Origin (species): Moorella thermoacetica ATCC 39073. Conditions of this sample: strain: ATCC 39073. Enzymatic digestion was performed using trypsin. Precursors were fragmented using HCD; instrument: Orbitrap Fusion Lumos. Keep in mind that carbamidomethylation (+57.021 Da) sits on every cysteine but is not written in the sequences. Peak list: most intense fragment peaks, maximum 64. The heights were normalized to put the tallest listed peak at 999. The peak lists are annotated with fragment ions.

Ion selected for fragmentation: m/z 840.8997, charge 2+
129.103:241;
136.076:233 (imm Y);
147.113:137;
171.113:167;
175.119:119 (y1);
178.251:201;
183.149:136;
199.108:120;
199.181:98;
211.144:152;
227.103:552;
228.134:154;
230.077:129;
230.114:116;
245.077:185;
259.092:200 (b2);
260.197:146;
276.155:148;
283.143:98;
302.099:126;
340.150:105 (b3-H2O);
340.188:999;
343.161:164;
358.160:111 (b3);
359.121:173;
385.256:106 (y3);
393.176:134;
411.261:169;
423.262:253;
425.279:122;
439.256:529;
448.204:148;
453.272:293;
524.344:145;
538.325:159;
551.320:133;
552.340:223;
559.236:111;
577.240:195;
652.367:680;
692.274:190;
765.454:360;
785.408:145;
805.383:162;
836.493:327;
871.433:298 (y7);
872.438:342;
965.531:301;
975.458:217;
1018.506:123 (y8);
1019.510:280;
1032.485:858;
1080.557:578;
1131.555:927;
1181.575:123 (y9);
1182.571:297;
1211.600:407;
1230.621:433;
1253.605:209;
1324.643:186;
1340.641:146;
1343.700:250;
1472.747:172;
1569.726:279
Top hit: EEVAAYFPEMEPLR, highly likely
Modified residues: none
Error: -1.0 ppm
Bonds covered: 7 of 13
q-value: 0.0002
Precursor neutral mass: 1679.785 Da
Stretches of unproven order: P8-E11, P12-L13
Probably mixed in: IGGDEMDEAITQYIK [z=2] - y1 147.113, b2 171.113, b3 228.134, y2 260.197, b4 343.161, y3 423.262, y4 551.320, y5 652.367, y6 765.454, y7 836.493, y8 965.531, y9 1080.557, y10 1211.600, y11 1340.641